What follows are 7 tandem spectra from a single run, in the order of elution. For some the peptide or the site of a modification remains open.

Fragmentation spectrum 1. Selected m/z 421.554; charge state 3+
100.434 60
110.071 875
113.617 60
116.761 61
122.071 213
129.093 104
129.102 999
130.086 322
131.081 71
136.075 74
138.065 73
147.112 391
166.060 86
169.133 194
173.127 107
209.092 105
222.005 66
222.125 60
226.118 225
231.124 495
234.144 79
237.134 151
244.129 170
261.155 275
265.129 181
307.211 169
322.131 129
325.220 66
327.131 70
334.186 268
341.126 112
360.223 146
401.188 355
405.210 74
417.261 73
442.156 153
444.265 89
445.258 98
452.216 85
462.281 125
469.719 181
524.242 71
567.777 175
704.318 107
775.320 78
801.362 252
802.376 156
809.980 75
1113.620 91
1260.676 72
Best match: KPVHPNDDVNK (99%)
Molecular formula: C54H87N17O18
Backbone bonds with an ion: 7 of 10
Fragment annotation:
m/z 110.071: immonium H
m/z 129.102: y1-H2O+
m/z 130.086: y1-NH3+
m/z 131.081: y2++
m/z 147.112: y1+
m/z 237.134: internal-VH
m/z 244.129: y2-NH3+
m/z 261.155: y2+
m/z 307.211: b3-H2O+
m/z 325.220: b3+
m/z 327.131: internal-PND
m/z 334.186: internal-PVH
m/z 360.223: y3+
m/z 401.188: y7++
m/z 442.156: internal-PNDD
m/z 444.265: b4-H2O+
m/z 445.258: b4-NH3+
m/z 452.216: b8++
m/z 462.281: b4+
m/z 469.719: y8++
m/z 567.777: y10++
m/z 704.318: y6+
m/z 801.362: y7+

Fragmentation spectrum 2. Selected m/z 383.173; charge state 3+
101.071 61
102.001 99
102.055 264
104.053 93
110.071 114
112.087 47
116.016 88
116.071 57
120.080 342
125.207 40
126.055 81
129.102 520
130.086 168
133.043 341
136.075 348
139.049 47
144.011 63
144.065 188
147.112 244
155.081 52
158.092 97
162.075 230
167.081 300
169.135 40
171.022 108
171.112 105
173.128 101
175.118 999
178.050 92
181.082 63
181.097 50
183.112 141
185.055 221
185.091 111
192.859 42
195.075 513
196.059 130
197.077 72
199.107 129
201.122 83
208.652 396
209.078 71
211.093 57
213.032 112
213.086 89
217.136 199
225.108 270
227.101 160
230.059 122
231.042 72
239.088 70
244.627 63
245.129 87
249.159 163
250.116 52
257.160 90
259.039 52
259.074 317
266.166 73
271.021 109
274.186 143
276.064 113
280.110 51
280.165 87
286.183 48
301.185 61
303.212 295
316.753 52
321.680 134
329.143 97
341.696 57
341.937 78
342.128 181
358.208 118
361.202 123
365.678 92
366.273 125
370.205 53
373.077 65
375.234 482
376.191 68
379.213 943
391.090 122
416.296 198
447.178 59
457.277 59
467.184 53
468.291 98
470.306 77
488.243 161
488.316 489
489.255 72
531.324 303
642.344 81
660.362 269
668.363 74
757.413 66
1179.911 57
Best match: C[Carbamidomethyl]DDPEDLKR (99%)
Molecular formula: C45H74N14O19S
Backbone bonds with an ion: 7 of 8
Fragment annotation:
m/z 102.055: immonium E
m/z 112.087: immonium R-NH3
m/z 133.043: a1+
m/z 158.092: y1-NH3+
m/z 175.118: y1+
m/z 208.652: y3++
m/z 257.160: y4-H2O++
m/z 266.166: y4++
m/z 276.064: b2+
m/z 286.183: y2-NH3+
m/z 303.212: y2+
m/z 321.680: y5-H2O++
m/z 342.128: internal-DPE
m/z 370.205: y6-H2O++
m/z 373.077: b3-H2O+
m/z 379.213: y6++
m/z 391.090: b3+
m/z 416.296: y3+
m/z 531.324: y4+
m/z 660.362: y5+
m/z 757.413: y6+

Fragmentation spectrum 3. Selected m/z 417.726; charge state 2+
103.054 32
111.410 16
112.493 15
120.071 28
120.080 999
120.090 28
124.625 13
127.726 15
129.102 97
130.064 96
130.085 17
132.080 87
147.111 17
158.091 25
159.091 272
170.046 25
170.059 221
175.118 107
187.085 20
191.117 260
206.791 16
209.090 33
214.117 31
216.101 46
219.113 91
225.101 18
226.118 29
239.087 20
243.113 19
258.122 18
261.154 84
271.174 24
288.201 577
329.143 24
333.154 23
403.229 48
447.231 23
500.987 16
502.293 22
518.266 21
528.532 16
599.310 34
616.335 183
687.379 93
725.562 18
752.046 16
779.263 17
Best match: FANVDIR (99%)
Molecular formula: C37H59N11O11
Backbone bonds with an ion: 6 of 6
Fragment annotation:
m/z 120.080: immonium F
m/z 158.091: y1-NH3+
m/z 175.118: y1+
m/z 191.117: a2+
m/z 214.117: internal-NV
m/z 219.113: b2+
m/z 271.174: y2-NH3+
m/z 288.201: y2+
m/z 329.143: internal-NVD
m/z 333.154: b3+
m/z 403.229: y3+
m/z 502.293: y4+
m/z 599.310: y5-NH3+
m/z 616.335: y5+
m/z 687.379: y6+

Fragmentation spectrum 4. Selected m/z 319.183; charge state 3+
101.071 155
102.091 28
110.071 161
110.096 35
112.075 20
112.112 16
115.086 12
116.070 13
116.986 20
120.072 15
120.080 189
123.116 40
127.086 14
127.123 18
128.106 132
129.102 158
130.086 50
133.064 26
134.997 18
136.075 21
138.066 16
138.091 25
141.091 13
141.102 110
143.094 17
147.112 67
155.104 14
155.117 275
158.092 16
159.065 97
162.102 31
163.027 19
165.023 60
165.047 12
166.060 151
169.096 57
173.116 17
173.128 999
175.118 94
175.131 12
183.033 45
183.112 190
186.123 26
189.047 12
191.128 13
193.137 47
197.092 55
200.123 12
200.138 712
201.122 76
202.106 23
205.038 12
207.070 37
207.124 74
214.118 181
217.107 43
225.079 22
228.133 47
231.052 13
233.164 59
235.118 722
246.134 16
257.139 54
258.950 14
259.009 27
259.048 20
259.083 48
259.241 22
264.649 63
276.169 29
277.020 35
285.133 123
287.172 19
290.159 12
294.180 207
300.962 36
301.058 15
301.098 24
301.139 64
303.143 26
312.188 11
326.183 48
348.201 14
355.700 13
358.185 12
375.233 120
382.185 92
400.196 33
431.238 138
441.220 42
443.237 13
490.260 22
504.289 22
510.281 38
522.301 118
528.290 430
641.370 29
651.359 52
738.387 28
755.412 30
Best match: TVNIPHFK (95%)
Molecular formula: C45H70N12O11
Backbone bonds with an ion: 6 of 7
Fragment annotation:
m/z 110.071: immonium H
m/z 120.080: immonium F
m/z 129.102: y1-H2O+
m/z 130.086: y1-NH3+
m/z 147.112: y1+
m/z 173.128: a2+
m/z 183.112: b2-H2O+
m/z 201.122: b2+
m/z 264.649: y4++
m/z 276.169: y2-H2O+
m/z 287.172: a3+
m/z 294.180: y2+
m/z 348.201: internal-IPH
m/z 382.185: internal-PHF
m/z 431.238: y3+
m/z 510.281: y4-H2O+
m/z 528.290: y4+
m/z 641.370: y5+
m/z 738.387: y6-NH3+
m/z 755.412: y6+

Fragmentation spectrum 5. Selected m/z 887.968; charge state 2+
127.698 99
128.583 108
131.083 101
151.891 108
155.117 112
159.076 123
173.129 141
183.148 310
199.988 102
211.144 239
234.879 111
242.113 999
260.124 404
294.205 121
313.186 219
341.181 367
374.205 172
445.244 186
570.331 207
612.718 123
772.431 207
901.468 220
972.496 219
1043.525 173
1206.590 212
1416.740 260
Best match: SATVPIYAAETTPANIR (99%)
Molecular formula: C78H127N21O26
Backbone bonds with an ion: 9 of 16
Fragment annotation:
m/z 131.083: a2+
m/z 159.076: b2+
m/z 183.148: internal-PI-CO
m/z 211.144: internal-PI
m/z 242.113: b3-H2O+
m/z 260.124: b3+
m/z 341.181: b4-H2O+
m/z 374.205: internal-PIY
m/z 445.244: internal-PIYA
m/z 570.331: y5+
m/z 772.431: y7+
m/z 901.468: y8+
m/z 972.496: y9+
m/z 1043.525: y10+
m/z 1206.590: y11+
m/z 1416.740: y13+

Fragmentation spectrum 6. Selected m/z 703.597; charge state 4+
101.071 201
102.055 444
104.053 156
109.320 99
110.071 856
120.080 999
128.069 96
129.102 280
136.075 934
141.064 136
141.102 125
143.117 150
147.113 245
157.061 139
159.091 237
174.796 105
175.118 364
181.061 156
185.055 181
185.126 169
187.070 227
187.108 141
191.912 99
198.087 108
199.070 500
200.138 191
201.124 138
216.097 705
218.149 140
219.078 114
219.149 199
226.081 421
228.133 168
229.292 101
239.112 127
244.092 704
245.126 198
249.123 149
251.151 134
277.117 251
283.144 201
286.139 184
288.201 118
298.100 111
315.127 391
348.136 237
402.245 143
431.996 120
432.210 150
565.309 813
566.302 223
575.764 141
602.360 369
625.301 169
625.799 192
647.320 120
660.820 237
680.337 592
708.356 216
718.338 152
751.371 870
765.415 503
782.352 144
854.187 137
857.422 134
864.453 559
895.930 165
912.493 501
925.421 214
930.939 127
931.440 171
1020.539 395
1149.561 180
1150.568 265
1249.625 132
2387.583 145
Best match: NEAVDATHLAEFHQVEGVIADYNIR (99%)
Molecular formula: C123H187N35O41
Backbone bonds with an ion: 12 of 24
Fragment annotation:
m/z 101.071: immonium Q
m/z 102.055: immonium E
m/z 110.071: immonium H
m/z 120.080: immonium F
m/z 136.075: immonium Y
m/z 175.118: y1+
m/z 185.126: internal-LA
m/z 187.070: internal-DA
m/z 200.138: internal-QV-CO
m/z 216.097: a2+
m/z 226.081: b2-H2O+
m/z 228.133: internal-QV
m/z 239.112: internal-TH
m/z 244.092: b2+
m/z 249.123: internal-EF-CO
m/z 251.151: internal-HL
m/z 277.117: internal-EF
m/z 286.139: internal-AVD
m/z 288.201: y2+
m/z 298.100: b3-NH3+
m/z 315.127: b3+
m/z 402.245: y3+
m/z 565.309: y4+
m/z 566.302: y10-H2O++
m/z 680.337: y5+
m/z 718.338: b13++
m/z 751.371: y6+
m/z 782.352: b14++
m/z 864.453: y7+
m/z 1020.539: y9+

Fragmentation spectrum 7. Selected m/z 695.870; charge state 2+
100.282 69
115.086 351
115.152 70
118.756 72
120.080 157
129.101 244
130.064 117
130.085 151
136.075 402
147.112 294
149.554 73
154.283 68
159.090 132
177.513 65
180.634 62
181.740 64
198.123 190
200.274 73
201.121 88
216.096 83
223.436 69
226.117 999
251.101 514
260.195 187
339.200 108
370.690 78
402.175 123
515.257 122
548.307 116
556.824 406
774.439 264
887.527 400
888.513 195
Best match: no peptide assigned

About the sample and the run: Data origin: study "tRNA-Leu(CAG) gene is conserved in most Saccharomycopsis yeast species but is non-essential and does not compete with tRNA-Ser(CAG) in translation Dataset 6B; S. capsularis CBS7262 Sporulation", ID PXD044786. The sample derives from Saccharomycopsis capsularis. Digestion enzyme: trypsin. Tandem mass spectra were obtained on Q Exactive by means of HCD fragmentation.